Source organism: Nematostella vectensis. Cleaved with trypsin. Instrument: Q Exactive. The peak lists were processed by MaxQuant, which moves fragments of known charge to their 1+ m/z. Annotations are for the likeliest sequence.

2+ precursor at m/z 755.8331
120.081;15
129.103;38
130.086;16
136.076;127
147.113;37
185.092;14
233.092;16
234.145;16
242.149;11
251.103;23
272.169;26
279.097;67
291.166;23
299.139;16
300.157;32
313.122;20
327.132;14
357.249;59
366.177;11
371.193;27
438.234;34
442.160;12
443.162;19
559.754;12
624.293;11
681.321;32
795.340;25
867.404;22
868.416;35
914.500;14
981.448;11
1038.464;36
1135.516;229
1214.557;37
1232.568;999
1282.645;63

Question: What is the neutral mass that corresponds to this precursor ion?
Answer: The m/z less the proton mass (1.00728), all multiplied by 2, is 1509.652 Da.

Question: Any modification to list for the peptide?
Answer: Nope.

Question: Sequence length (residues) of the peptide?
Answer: 14 residues.

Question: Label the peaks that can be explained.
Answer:
147.113	y1+ +K
234.145	y2+ +S
291.166	y3+ +G
438.234	y4+ +F
624.293	y6+ +GE
681.321	y7+ +G
867.404	y8+ +W
981.448	y9+ +N
1038.464	y10+ +G
1135.516	y11+ +P
1232.568	y12+ +P
279.097	b2+ +YD
129.103	y1-H2O+
130.086	y1-NH3+
559.754	y11-NH3++
1214.557	y12-H2O+
251.103	a2+
366.177	internal PPGN
120.081	immonium F
136.076	immonium Y

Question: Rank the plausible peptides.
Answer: YDPPGNWGGEFGSK (99%)

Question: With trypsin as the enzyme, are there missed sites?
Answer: Count: 0.

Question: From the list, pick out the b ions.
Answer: b2.